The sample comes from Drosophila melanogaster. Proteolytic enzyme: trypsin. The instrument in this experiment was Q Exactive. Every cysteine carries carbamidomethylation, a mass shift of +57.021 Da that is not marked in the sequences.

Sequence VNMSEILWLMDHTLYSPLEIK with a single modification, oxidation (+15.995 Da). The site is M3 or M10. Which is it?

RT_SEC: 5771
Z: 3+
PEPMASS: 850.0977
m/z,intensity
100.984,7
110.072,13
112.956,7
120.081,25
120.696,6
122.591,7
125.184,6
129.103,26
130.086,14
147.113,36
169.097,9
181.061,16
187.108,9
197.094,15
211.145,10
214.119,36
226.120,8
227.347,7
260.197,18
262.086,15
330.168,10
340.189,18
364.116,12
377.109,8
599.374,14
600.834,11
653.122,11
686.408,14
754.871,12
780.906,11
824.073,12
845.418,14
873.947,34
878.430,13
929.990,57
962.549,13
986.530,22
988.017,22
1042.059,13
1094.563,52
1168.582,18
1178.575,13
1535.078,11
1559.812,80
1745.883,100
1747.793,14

With the modification at M3, the peptide reads VNM[Oxidation]SEILWLMDHTLYSPLEIK. Putting the modification on M3 matches y15²⁺ at 929.990, y13 at 1559.812 and y14 at 1745.883; putting it on M10 does not.

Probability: 99%
Peak labels: 110.072: imm(H), 129.103: y1-H2O, 130.086: y1-NH3, 147.113: y1, 197.094: b2-NH3, 211.145: internal PL, 214.119: b2, 260.197: y2, 262.086: internal NM[Oxidation], 340.189: internal PLE, 364.116: internal M[Oxidation]SE, 599.374: y5, 600.834: y10²⁺, 686.408: y6, 929.990: y15²⁺, 962.549: y8, 986.530: y16²⁺, 1042.059: y17-H2O²⁺, 1094.563: y18²⁺, 1559.812: y13, 1745.883: y14